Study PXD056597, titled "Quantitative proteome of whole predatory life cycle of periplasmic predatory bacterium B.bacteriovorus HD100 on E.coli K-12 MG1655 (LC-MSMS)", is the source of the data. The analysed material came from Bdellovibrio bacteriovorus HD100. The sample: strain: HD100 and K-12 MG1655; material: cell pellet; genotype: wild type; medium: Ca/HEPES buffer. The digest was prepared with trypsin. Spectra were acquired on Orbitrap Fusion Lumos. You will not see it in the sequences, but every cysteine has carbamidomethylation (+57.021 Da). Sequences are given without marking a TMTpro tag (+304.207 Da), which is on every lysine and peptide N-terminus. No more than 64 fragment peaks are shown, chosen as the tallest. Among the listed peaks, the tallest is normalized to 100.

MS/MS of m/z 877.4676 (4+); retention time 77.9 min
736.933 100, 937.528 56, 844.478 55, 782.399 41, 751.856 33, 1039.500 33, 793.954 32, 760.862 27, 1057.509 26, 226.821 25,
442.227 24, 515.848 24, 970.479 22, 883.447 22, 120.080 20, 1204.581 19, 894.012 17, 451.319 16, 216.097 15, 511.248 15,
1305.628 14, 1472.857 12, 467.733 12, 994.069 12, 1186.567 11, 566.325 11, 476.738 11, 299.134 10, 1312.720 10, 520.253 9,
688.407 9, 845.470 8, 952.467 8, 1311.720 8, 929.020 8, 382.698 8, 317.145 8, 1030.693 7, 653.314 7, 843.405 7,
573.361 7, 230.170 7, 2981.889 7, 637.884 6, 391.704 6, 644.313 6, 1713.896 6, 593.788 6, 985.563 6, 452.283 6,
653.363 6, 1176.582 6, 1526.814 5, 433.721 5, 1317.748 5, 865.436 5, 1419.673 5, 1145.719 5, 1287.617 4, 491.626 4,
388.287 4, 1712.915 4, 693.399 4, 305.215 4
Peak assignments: 451.32 -> y1, 1030.69 -> y3, 515.85 -> y3^2+, 1145.72 -> y4, 573.36 -> y4^2+, 637.88 -> y5^2+, 688.41 -> y6^2+, 1472.86 -> y7, 736.93 -> y7^2+, 491.63 -> y7^3+, 793.95 -> y8^2+, 844.48 -> y9^2+, 894.01 -> y10^2+, 937.53 -> y11^2+, 994.07 -> y12^2+, 452.28 -> b1, 566.33 -> b2, 653.36 -> b3, 782.40 -> b4, 883.45 -> b5, 970.48 -> b6, 1057.51 -> b7, 1204.58 -> b8, 1305.63 -> b9, 1419.67 -> b10, 929.02 -> y11-17^2+, 985.56 -> y12-17^2+, 865.44 -> b5-18, 952.47 -> b6-18, 1039.50 -> b7-18, 1186.57 -> b8-18, 1287.62 -> b9-18, 1176.58 -> a8, 216.10 -> int. TN, 299.13 -> int. TNT-18, 317.15 -> int. TNT, 120.08 -> immonium F, 305.22 -> tag ion
Shortlist:
#1 FNSETSSFTNTISVTNPTEDFKK 0.99
Modifications: only the fixed ones
Chemical formula: C137[13C]21H247N31[15N]6O51
Theoretical neutral mass: 3505.8398 Da
Precursor mass error: +0.4 ppm
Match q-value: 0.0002